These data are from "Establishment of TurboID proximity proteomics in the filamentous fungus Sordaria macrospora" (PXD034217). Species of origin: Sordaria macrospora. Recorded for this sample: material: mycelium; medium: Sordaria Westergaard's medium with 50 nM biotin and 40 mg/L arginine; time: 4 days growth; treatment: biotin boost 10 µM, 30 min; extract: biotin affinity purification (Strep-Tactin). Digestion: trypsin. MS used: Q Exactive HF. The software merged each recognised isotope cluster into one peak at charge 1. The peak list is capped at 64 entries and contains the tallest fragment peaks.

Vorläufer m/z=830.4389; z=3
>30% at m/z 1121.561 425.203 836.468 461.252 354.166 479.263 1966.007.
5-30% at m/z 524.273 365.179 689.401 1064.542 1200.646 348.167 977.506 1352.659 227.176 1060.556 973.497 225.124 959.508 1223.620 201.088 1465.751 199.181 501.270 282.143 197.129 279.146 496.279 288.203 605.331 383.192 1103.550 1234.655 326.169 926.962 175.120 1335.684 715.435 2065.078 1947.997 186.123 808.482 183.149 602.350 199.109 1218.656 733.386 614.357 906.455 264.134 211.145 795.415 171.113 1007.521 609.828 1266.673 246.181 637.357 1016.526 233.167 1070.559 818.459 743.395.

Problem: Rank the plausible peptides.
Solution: (-17.03)-QLEAVLSDGKIEYTEDLENLVK
Confidence: fairly high, 90%

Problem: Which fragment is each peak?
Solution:
  246.181 y2
  602.350 y5
  715.435 y6
  959.508 y8
  1060.556 y9
  1223.620 y10
  1352.659 y11
  1465.751 y12
  733.386 y12++
  926.962 y16++
  1966.007 y17
  2065.078 y18
  225.124 b2
  354.166 b3
  425.203 b4
  524.273 b5
  637.357 b6
  1266.673 b12
  1947.997 y17-H2O
  197.129 a2
  326.169 a3
  496.279 a5

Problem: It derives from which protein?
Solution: RNB domain-containing protein (SMACR_07544, A0A8S8ZWR5), residues 1063 to 1084.

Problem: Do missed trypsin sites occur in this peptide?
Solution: The count is 1, after K10.

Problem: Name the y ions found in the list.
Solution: y2, y5, y6, y8, y9, y10, y11, y12, y16, y17 and y18.

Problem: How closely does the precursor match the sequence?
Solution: Computed m/z 830.4268, giving +14.6 ppm error.